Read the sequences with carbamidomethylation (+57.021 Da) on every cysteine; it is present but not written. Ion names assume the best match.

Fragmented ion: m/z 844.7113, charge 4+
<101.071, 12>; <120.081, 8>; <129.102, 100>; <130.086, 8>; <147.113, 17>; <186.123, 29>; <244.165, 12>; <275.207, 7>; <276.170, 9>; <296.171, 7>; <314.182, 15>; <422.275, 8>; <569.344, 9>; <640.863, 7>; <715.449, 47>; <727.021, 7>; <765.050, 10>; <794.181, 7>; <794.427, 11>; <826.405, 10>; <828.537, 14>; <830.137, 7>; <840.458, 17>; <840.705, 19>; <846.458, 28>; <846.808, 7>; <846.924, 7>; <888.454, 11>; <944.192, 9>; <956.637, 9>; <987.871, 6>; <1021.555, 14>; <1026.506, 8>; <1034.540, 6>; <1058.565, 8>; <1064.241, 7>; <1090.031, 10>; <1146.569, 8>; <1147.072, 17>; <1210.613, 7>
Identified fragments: y1 147.11, y2 275.21, y3 422.28, y6 715.45, y7 828.54, y8 956.64, y21+++ 830.14, y24+++ 944.19, y25+++ 987.87, y26+++ 1021.56, y27+++ 1064.24, b2 186.12, b3 314.18, b19++ 1090.03, b19+++ 727.02, b20++ 1146.57, b21++ 1210.61, b27+++ 1034.54, y1-H2O 129.10, y1-NH3 130.09, b3-H2O 296.17, parent-NH3++++ 840.46, int FK 276.17, int PPVFK 569.34, imm Q 101.07, imm F 120.08, parent-NH3++++ iso1 840.71, b20++ iso1 1147.07
Suggested sequence: GKQTMQVDEHARPQTTLEQLQKLPPVFKK
How sure: 90%
Runners-up: none
Modifications: none; Calculated monoisotopic mass: 3374.8133 Da; Bonds covered: 13 of 28; Source protein: 3-ketoacyl-CoA thiolase, mitochondrial (ACAA2, P42765); Position in protein: 213-241; Taxon: Homo sapiens; Order taken from the database: G1-K2, Q6-D8, E9-Q19, P24-V26

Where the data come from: Derived from Homo sapiens. The enzyme used for digestion was trypsin. Dissociation method: HCD.